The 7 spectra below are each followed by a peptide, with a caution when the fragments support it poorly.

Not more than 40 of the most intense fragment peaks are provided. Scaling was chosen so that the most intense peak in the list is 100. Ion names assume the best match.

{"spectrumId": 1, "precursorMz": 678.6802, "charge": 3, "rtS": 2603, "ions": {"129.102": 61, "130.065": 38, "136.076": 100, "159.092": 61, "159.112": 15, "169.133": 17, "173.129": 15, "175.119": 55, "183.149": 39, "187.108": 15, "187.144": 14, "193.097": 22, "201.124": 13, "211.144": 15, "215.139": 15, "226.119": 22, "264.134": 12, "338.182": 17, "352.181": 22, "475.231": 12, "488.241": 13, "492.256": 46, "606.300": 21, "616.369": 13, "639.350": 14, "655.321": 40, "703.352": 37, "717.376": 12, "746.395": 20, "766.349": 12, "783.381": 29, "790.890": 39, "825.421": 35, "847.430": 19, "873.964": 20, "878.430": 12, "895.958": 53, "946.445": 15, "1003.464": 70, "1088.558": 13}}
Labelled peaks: 175.119 -> y1 | 338.182 -> y2 | 492.256 -> y4 | 655.321 -> y5 | 783.381 -> y6 | 946.445 -> y7 | 1003.464 -> y8 | 187.108 -> b2 | 475.231 -> y4-NH3 | 766.349 -> y6-NH3 | 159.112 -> a2 | 136.076 -> Imm-Y | 159.092 -> Imm-W
Putative IDs: {"SVKVSSGTWVGYQYPGYR": 0.99}
Elemental formula: C94H136N24O27 | Matched intensity: 44% | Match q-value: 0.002 | Protein's organism: Homo sapiens | Peptide ends: one end was not made by the enzyme

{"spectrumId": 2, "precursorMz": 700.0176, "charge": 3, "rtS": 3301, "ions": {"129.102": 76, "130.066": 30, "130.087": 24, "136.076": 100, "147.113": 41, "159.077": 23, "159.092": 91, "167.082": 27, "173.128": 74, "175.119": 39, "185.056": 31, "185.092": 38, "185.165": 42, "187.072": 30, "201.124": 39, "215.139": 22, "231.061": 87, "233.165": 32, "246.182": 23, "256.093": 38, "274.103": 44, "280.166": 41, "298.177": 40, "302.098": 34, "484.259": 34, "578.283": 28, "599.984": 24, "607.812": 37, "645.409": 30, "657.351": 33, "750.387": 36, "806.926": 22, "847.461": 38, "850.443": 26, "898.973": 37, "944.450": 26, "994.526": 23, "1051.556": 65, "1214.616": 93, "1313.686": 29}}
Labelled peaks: 147.113 -> y1 | 246.182 -> y2 | 645.409 -> y6 | 847.461 -> y8 | 994.526 -> y9 | 1051.556 -> y10 | 1214.616 -> y11 | 607.812 -> y11(2+) | 1313.686 -> y12 | 657.351 -> y12(2+) | 750.387 -> y13(2+) | 806.926 -> y14(2+) | 850.443 -> y15(2+) | 898.973 -> y16(2+) | 231.061 -> b2 | 302.098 -> b3 | 129.102 -> y1-H2O | 130.087 -> y1-NH3 | 274.103 -> a3 | 159.077 -> internal-DA-CO | 167.082 -> internal-PS-H2O | 173.128 -> internal-SL-CO | 185.092 -> internal-PS | 187.072 -> internal-DA | 201.124 -> internal-SL | 280.166 -> internal-PSL-H2O | 298.177 -> internal-PSL | 484.259 -> internal-PSLW | 136.076 -> Imm-Y | 159.092 -> Imm-W
Putative IDs: {"DDAPSLWVYGFSDRVGSVK": 0.99}
Elemental formula: C95H140N24O30 | Matched intensity: 81% | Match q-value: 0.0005 | Protein's organism: Homo sapiens | Peptide ends: one end was not made by the enzyme

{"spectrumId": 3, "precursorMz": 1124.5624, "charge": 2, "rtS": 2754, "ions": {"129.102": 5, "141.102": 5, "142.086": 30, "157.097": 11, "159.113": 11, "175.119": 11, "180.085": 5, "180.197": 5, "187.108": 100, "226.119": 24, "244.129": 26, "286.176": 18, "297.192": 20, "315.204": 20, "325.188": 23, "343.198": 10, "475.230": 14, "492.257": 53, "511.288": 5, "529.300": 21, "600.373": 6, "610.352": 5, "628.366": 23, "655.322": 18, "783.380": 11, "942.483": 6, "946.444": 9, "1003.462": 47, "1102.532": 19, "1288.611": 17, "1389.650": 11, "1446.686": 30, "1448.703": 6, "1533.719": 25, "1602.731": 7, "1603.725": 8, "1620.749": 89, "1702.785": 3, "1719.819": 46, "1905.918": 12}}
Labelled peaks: 175.119 -> y1 | 492.257 -> y4 | 655.322 -> y5 | 783.380 -> y6 | 946.444 -> y7 | 1003.462 -> y8 | 1102.532 -> y9 | 1288.611 -> y10 | 1389.650 -> y11 | 1446.686 -> y12 | 1533.719 -> y13 | 1620.749 -> y14 | 1719.819 -> y15 | 1905.918 -> y16 | 157.097 -> b2 | 244.129 -> b3 | 343.198 -> b4 | 529.300 -> b5 | 628.366 -> b6 | 475.230 -> y4-NH3 | 1602.731 -> y14-H2O | 1603.725 -> y14-NH3 | 1702.785 -> y15-NH3 | 226.119 -> b3-H2O | 325.188 -> b4-H2O | 511.288 -> b5-H2O | 610.352 -> b6-H2O | 942.483 -> b10-H2O | 1448.703 -> b14-NH3 | 129.102 -> a2 | 315.204 -> a4 | 600.373 -> a6 | 159.113 -> internal-SV-CO | 187.108 -> internal-SV | 286.176 -> internal-VK(+58.01)
Putative IDs: {"VGSVK(+58.01)VSSGTWVGYQYPGYR": 0.75}

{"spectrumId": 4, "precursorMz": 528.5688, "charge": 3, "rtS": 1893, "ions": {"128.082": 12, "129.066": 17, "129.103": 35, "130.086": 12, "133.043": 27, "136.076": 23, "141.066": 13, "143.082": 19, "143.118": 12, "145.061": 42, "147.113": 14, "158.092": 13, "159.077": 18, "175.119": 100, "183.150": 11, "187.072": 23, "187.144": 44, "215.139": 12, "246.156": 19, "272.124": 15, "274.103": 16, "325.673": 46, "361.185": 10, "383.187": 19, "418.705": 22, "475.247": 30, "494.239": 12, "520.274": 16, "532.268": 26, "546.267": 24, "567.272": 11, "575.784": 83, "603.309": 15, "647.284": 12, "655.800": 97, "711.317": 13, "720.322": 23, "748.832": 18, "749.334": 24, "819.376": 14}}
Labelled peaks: 175.119 -> y1 | 494.239 -> y4 | 325.673 -> y5(2+) | 383.187 -> y6(2+) | 418.705 -> y7(2+) | 475.247 -> y8(2+) | 532.268 -> y9(2+) | 575.784 -> y10(2+) | 655.800 -> y11(2+) | 720.322 -> y12(2+) | 748.832 -> y13(2+) | 145.061 -> b2 | 274.103 -> b3 | 158.092 -> y1-NH3 | 819.376 -> y7-NH3 | 567.272 -> y10-NH3(2+) | 647.284 -> y11-NH3(2+) | 711.317 -> y12-H2O(2+) | 159.077 -> internal-GE-CO | 187.072 -> internal-GE | 133.043 -> Imm-C(cam) | 749.334 -> y13(2+) iso1
Putative IDs: {"SGEC(+57.02)SNLADRGFDR": 0.99}
Elemental formula: C62H98N22O25S | Matched intensity: 68% | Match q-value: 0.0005 | Protein's organism: Homo sapiens | Peptide ends: one end was not made by the enzyme

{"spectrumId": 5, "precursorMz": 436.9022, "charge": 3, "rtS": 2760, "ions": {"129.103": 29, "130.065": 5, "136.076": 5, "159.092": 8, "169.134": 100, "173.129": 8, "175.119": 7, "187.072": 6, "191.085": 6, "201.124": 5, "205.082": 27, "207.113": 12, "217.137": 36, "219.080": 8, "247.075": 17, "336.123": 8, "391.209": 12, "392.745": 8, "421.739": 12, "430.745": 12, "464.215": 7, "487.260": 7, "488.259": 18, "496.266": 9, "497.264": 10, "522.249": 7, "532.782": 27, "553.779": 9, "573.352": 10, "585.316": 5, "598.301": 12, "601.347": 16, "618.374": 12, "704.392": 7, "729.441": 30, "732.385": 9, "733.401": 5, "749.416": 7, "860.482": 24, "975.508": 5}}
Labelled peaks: 205.082 -> y2 | 336.123 -> y3 | 464.215 -> y4 | 532.782 -> y9(2+) | 598.301 -> y10(2+) | 732.385 -> b6 | 187.072 -> y2-H2O | 217.137 -> a2 | 704.392 -> a6 | 391.209 -> internal-SFR | 488.259 -> internal-SFRP | 522.249 -> internal-MSFR
Putative IDs: {"LMSFRPIKMDA": 0.99}
Elemental formula: C58H97N15O15S2 | Matched intensity: 31% | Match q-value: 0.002 | Protein's organism: Homo sapiens | Peptide ends: one end was not made by the enzyme

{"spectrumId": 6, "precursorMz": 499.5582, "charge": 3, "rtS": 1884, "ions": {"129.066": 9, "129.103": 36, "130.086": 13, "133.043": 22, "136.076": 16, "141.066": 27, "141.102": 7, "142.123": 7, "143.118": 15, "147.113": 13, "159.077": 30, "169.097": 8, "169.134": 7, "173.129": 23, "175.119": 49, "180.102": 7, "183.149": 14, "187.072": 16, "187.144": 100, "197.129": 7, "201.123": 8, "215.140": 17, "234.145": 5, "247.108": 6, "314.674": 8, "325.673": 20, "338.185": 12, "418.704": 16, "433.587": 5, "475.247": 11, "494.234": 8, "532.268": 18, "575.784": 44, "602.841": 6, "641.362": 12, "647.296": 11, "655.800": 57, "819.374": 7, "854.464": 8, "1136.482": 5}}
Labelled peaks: 175.119 -> y1 | 494.234 -> y4 | 325.673 -> y5(2+) | 418.704 -> y7(2+) | 475.247 -> y8(2+) | 532.268 -> y9(2+) | 575.784 -> y10(2+) | 655.800 -> y11(2+) | 187.072 -> b2 | 819.374 -> y7-NH3 | 159.077 -> a2 | 133.043 -> Imm-C(cam)
Putative IDs: {"GEC(+57.02)SNLADRGFDR": 0.99}
Elemental formula: C59H93N21O23S | Matched intensity: 42% | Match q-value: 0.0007 | Protein's organism: Homo sapiens | Peptide ends: one end was not made by the enzyme

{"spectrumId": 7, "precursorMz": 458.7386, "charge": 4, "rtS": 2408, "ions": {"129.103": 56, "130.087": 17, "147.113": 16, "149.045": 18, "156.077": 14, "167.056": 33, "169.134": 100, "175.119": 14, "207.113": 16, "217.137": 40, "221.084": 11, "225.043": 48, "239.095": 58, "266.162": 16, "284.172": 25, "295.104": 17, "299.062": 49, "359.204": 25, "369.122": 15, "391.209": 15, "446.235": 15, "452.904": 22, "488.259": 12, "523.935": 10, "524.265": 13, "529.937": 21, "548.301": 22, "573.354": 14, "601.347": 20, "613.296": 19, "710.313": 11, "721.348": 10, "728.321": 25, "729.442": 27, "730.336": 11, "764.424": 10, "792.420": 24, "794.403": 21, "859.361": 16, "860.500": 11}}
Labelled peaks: 147.113 -> y1 | 284.172 -> y2 | 207.113 -> y3(2+) | 613.296 -> y5 | 728.321 -> y6 | 859.361 -> y7 | 794.403 -> y13(2+) | 529.937 -> y13(3+) | 129.103 -> y1-H2O | 130.087 -> y1-NH3 | 266.162 -> y2-H2O | 710.313 -> y6-H2O | 217.137 -> a2 | 391.209 -> internal-SFR | 488.259 -> internal-SFRP
Putative IDs: {"LMSFRPIKMDAQ(+0.98)EHK": 0.95}
Elemental formula: C80H130N22O23S2 | Matched intensity: 35% | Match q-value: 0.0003 | Protein's organism: Homo sapiens

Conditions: The sample was sourced from Homo sapiens. The digestion used trypsin. Precursors were fragmented using HCD; instrument: Q Exactive.